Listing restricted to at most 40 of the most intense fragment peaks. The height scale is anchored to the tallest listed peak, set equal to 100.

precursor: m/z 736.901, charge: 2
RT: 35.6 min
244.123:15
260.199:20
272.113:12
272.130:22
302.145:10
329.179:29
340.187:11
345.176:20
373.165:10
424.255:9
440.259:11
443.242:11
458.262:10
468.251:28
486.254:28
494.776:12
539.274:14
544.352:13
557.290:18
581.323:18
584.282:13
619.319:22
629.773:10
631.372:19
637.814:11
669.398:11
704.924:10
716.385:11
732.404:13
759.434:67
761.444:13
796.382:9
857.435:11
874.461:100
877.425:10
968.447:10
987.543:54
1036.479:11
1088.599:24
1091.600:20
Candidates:
#1 GDVITIDGASGQVLK (99%)
Molecular formula: C63H109N17O23 | Monoisotopic mass: 1471.7882 Da | Bonds covered: 7 of 14 | Protein match: Pyruvate, phosphate dikinase (ppdK, Q57EM2) | Location: 506-520
Ion assignments: 260.199 [y2] | 458.262 [a5] | 468.251 [b5-H2O] | 486.254 [b5] | 544.352 [y5] | 581.323 [b6-H2O] | 631.372 [y6] | 759.434 [y8] | 857.435 [y9-NH3] | 874.461 [y9] | 987.543 [y10] | 1088.599 [y11]

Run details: Species sampled: Brucella abortus. Recorded for this sample: material: cell lysate; extract: Strep-tag affinity pull-down of MpcA (MagStrep XT beads). enzyme=trypsin. The data come from timsTOF Pro.